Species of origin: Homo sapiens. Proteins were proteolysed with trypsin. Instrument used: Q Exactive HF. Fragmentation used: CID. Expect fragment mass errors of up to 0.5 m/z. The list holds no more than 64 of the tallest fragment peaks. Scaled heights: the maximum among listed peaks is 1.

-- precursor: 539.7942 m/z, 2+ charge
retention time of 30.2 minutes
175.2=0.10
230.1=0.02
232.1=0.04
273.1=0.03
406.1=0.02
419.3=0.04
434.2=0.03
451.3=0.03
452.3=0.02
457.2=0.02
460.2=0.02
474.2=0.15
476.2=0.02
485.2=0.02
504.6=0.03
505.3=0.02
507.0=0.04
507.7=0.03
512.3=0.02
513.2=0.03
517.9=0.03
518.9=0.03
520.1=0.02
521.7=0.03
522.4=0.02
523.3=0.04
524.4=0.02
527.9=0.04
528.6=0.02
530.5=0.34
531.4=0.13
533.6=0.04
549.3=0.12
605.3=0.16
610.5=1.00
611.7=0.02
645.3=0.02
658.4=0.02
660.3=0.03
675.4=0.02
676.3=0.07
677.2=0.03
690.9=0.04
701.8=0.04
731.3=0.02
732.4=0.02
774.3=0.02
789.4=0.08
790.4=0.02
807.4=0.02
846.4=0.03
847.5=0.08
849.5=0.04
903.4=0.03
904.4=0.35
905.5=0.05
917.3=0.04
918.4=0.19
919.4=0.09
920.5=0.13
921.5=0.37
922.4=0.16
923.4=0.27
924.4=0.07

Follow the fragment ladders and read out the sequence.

The precursor appears at m/z 539.7942 with charge 2+; its neutral mass is 1077.574 Da.

From the C-terminus, the y series, with water plus one proton (19.018) as its origin:
y1 175.2: +156.2 = R
y? 474.2: +299.0 = a gap, perhaps L/I + W
y? 660.3: +186.1 = a gap, perhaps W, or A + D, or E + G, or S + V
Spacing between the final y ion and MH+: 418.3 = N with the terminal +304.21

The b series goes from the N-terminus, and its starting value is a proton (1.007):
b1 419.3: +418.3 = N with the terminal +304.21
b2 476.2: +56.9 = G
b3 605.3: +129.1 = E
b4 676.3: +71.0 = A
b5 789.4: +113.1 = L/I
b6 904.4: +115.0 = D
Step from the final b ion to the whole peptide (MH+ - H2O): 156.2 = R

The matched peptide reads [TMTpro]-NGEAIDR and has a calculated mass of 1077.574 Da. Caveat: nothing in these steps tells L from I.

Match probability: 95%
Labelled peaks:
mz,ion
175.2,y1 +R
474.2,y4 +AID
660.3,y6 +GE
419.3,b1 +[TMTpro]-N
476.2,b2 +G
605.3,b3 +E
676.3,b4 +A
789.4,b5 +I
904.4,b6 +D
273.1,y2-NH3
658.4,b4-H2O
530.5,parent-H2O(2+)
677.2,b4+i
790.4,b5+i
905.5,b6+i